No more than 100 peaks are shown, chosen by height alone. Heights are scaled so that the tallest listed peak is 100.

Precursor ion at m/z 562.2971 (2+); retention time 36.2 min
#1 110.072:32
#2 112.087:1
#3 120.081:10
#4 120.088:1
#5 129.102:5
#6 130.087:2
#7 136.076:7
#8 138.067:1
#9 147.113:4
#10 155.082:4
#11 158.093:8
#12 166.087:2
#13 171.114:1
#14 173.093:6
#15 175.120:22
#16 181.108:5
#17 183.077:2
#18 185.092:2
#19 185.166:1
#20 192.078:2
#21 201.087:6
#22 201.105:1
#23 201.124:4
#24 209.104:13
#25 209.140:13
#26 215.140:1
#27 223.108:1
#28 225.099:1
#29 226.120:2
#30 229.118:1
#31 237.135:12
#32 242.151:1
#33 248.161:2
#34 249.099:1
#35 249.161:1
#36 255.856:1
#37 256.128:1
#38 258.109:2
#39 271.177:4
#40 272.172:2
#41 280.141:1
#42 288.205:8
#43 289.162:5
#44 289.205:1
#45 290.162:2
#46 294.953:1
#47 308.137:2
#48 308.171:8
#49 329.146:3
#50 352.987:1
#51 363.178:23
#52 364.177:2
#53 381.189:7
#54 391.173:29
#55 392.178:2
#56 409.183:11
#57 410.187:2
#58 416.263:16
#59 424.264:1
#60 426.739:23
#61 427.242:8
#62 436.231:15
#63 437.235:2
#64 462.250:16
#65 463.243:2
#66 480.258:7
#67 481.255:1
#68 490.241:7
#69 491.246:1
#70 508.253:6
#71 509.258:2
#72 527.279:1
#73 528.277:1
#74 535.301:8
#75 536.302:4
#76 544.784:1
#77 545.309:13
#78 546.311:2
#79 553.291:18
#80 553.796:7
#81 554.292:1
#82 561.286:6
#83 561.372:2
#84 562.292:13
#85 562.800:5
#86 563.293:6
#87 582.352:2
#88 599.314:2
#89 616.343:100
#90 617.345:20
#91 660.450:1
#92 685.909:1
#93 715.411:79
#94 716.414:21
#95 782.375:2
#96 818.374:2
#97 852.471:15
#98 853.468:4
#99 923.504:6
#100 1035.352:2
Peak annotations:
175.120 → y1 +R
288.205 → y2 +L
416.263 → y3 +Q
545.309 → y4 +E
616.343 → y5 +A
715.411 → y6 +V
852.471 → y7 +H
426.739 → y7++
923.504 → y8 +A
201.087 → b2 +EA
409.183 → b4 +AH
508.253 → b5 +V
158.093 → y1-NH3
271.177 → y2-NH3
528.277 → y4-NH3
599.314 → y5-NH3
183.077 → b2-H2O
391.173 → b4-H2O
490.241 → b5-H2O
818.374 → b8-H2O
173.093 → a2
381.189 → a4
480.258 → a5
553.291 → p-H2O++
171.114 → internal-VA
181.108 → internal-AH-CO
209.104 → internal-AH
209.140 → internal-HV-CO
237.135 → internal-HV
242.151 → internal-QL
258.109 → internal-EQ
280.141 → internal-AAH
308.171 → internal-AHV
329.146 → internal-AEQ
110.072 → imm(H)
112.087 → imm(R-NH3)
392.178 → b4-H2O M+1
410.187 → b4 M+1
427.242 → y7++ M+1
491.246 → b5-H2O M+1
509.258 → b5 M+1
546.311 → y4 M+1
553.796 → p-H2O++ M+1
554.292 → p-H2O++ M+2
617.345 → y5 M+1
716.414 → y6 M+1
853.468 → y7 M+1
First choice: EAAHVAEQLR (prob. 99%)
Modified residues: none; Elemental formula: C47H78N16O16; Error: +1.3 ppm; Bond coverage: 8 of 9; Neutral mass: 1122.580 Da

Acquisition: Sample: Homo sapiens. Fragmentation used: HCD.